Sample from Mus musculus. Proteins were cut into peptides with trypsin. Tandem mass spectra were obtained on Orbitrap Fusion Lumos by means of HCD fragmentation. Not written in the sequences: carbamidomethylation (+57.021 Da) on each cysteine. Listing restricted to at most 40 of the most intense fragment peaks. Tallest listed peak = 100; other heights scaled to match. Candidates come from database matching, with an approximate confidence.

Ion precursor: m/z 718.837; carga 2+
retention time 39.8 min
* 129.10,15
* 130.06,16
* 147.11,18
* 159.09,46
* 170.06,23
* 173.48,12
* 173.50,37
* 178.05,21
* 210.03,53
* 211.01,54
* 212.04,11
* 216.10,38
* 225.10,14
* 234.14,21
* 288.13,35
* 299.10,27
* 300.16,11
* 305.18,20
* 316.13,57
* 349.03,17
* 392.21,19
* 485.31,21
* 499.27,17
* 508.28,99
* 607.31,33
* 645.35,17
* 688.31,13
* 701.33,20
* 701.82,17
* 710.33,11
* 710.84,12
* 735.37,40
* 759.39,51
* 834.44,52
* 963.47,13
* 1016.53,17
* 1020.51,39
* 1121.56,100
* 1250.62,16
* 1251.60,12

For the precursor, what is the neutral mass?
Evaluating 2 × (m/z − 1.00728) gives 1435.659 Da.

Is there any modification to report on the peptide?
No, nothing to report.

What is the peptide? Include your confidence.
WETGEVQSQSASK (99%)

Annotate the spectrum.
129.10 y_1-H2O | 147.11 y_1 | 159.09 W immonium | 234.14 y_2 | 288.13 a_2 | 305.18 y_3 | 316.13 b_2 | 392.21 y_4 | 607.31 y_6 | 710.33 parent-NH3^2 | 710.84 parent-NH3^2 isotope | 735.37 y_7 | 834.44 y_8 | 963.47 y_9 | 1020.51 y_10 | 1121.56 y_11